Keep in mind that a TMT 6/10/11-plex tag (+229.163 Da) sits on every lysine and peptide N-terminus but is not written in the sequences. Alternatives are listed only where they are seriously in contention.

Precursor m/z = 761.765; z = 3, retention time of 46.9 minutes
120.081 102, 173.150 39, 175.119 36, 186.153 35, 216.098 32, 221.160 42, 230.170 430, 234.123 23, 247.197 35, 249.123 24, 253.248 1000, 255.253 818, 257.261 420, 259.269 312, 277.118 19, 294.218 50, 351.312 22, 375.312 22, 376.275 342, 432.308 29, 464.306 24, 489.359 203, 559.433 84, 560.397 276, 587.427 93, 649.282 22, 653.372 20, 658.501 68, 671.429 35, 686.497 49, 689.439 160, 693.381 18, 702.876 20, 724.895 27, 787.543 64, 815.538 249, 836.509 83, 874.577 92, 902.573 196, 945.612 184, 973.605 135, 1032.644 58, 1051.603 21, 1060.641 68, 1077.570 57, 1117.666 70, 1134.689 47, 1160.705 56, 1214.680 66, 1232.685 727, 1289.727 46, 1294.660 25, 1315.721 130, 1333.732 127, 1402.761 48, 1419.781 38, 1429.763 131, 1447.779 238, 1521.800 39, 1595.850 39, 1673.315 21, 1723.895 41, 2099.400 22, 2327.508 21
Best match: KVESASGDTNFEALK (confident, 99%)
Mods: only the fixed ones
Formula: C92[13C]12H170N21[15N]3O32
Theoretical neutral mass: 2282.2727 Da
Explained intensity: 58%
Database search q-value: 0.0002
Protein match: Chaperone protein ClpB1 (KIW84_041583, A0A9D4XD03)
Position in protein: 151-165
Peak identities: 1232.685 b8+ | 230.170 cleaved tag | 376.275 y1+ | 560.397 y3+ | 815.538 b3+ | 1447.779 b10+ | 489.359 y2+ | 902.573 b4+ | 945.612 a5+ | 689.439 y4+ | 973.605 b5+ | 1429.763 b10-H2O+ | 1315.721 b9-H2O+ | 1333.732 b9+ | 120.081 F immonium | 587.427 b1+ | 874.577 a4+ | 559.433 a1+ | 836.509 y5+ | 1117.666 b7+ | 1060.641 b6+ | 658.501 a2+ | 1214.680 b8-H2O+ | 787.543 a3+ | 1032.644 a6+ | 294.218 b1++ | 686.497 b2+ | 1723.895 b12+ | 1419.781 a10+ | 671.429 y4-H2O+ | 216.098 internal-TN | 249.123 internal-FE-CO | 1051.603 y7+ | 277.118 internal-FE

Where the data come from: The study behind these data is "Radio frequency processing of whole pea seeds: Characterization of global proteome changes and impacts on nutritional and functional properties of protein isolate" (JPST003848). The material is from Lathyrus oleraceus subsp. oleraceus. The protease here was trypsin. Instrument = Q Exactive.